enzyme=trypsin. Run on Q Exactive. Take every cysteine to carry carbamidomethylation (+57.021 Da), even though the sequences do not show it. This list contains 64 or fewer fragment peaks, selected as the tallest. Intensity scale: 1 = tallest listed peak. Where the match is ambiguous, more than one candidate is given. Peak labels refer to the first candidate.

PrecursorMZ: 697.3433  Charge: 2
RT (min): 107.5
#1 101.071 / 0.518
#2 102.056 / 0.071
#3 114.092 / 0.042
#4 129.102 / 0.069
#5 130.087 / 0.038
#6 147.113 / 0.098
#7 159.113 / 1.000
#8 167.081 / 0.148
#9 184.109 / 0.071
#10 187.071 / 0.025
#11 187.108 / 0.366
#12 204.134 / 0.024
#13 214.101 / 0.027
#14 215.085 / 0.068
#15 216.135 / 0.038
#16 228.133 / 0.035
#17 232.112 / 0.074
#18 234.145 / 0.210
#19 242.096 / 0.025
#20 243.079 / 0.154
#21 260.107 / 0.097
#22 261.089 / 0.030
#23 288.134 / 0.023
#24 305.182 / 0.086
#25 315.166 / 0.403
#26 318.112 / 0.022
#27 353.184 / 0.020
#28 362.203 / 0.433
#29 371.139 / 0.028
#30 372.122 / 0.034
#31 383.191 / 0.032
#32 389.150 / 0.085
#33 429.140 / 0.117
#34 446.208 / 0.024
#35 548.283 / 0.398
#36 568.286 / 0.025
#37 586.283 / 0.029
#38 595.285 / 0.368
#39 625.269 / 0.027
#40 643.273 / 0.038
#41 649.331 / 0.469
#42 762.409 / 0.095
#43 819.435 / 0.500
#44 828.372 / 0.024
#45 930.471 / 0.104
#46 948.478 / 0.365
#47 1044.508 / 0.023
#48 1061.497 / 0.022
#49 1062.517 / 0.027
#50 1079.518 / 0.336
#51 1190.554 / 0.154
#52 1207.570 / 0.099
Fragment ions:
* 147.11 = y1 +K
* 234.15 = y2 +S
* 305.18 = y3 +A
* 362.20 = y4 +G
* 548.28 = y5 +W
* 649.33 = y6 +T
* 762.41 = y7 +L
* 819.44 = y8 +G
* 948.48 = y9 +E
* 1079.52 = y10 +M
* 1207.57 = y11 +Q
* 187.11 = b2 +SV
* 315.17 = b3 +Q
* 446.21 = b4 +M
* 129.10 = y1-18
* 130.09 = y1-17
* 216.14 = y2-18
* 930.47 = y9-18
* 1190.55 = y11-17
* 595.29 = y11-18^2+
* 159.11 = a2
* 187.07 = internal EG
* 228.13 = internal VQ
* 232.11 = internal QM-28
* 243.08 = internal ME-18
* 260.11 = internal QM
* 261.09 = internal ME
* 288.13 = internal TW
* 318.11 = internal MEG
* 371.14 = internal QME-18
* 389.15 = internal QME
* 101.07 = Imm-Q
* 102.06 = Imm-E
First choice: SVQMEGLTWGASK [99%]
PTMs: none
Calculated mass: 1392.6708 Da
Share of listed intensity explained: 89%
Backbone bonds with an ion: 11 of 12
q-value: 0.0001
Neutral mass: 1392.672 Da